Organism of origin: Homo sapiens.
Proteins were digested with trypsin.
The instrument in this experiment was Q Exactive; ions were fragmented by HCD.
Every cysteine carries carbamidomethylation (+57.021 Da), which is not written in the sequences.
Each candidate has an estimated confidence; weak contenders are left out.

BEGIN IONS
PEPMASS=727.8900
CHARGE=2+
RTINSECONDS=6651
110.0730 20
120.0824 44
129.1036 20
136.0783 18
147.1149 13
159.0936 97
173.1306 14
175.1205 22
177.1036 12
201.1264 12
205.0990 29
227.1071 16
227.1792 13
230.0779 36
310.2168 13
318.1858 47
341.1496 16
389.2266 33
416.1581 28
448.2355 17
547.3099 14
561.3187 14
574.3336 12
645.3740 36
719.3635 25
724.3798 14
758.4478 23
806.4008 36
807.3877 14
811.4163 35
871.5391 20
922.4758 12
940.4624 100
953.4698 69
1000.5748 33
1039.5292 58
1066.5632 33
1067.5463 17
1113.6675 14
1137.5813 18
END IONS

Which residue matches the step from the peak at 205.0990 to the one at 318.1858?
The interval measures 113.0868 and matches leucine or isoleucine (L/I), residue mass 113.0841.

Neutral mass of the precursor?
That works out to 1453.765 Da: (m/z − 1.00728) × 2.

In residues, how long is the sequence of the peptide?
14 residues in total.

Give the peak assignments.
[(120.0824, "imm F"), (129.1036, "y1-H2O"), (147.1149, "y1"), (177.1036, "a2"), (205.0990, "b2"), (318.1858, "b3"), (389.2266, "b4"), (547.3099, "y5"), (719.3635, "y7"), (806.4008, "y8"), (953.4698, "y9"), (1066.5632, "y10"), (1137.5813, "y11")]

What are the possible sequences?
GFLALFSGDTGEIK 0.99

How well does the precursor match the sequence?
The theoretical value, m/z 727.8799, yields a relative error of +13.8 ppm.

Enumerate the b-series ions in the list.
b2, b3 and b4.

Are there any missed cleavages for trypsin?
There are none.